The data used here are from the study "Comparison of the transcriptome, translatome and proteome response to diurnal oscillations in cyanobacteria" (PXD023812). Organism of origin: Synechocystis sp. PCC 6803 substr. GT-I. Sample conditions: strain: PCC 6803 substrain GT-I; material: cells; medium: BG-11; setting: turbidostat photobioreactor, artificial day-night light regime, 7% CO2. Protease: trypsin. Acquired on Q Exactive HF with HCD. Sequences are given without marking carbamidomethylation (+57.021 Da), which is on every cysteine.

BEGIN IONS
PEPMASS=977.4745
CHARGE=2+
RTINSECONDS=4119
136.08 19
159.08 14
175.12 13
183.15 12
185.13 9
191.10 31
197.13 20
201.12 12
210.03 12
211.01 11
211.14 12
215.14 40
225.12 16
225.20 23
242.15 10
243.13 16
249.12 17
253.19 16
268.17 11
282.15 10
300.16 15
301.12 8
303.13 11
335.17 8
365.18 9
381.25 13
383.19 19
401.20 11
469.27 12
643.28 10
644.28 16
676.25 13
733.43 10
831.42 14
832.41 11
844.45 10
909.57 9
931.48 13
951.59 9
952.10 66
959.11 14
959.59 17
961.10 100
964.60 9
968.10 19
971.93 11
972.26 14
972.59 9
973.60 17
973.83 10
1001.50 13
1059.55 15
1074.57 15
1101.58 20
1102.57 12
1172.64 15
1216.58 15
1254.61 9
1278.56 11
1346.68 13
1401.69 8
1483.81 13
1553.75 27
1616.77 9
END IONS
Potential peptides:
- EIGTPIIMHDFFTGGFTA (90%)
Backbone bonds with an ion: 7 of 17 | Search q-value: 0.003 | Protein match: Ribulose bisphosphate carboxylase large chain (cbbL, P54205) | Neutral mass: 1952.934 Da | Peptide ends: one end was not made by the enzyme | Residues whose order the peaks leave open: E1-I2, P5-F11, T13-G15, T17-A18
Annotation:
mz,ion
215.14,a2+
191.10,y2+
1553.75,y14+
383.19,b4-H2O+
225.12,b2-H2O+
243.13,b2+
300.16,b3+
401.20,b4+
282.15,b3-H2O+
1254.61,b11+
1616.77,b15+
1401.69,b12+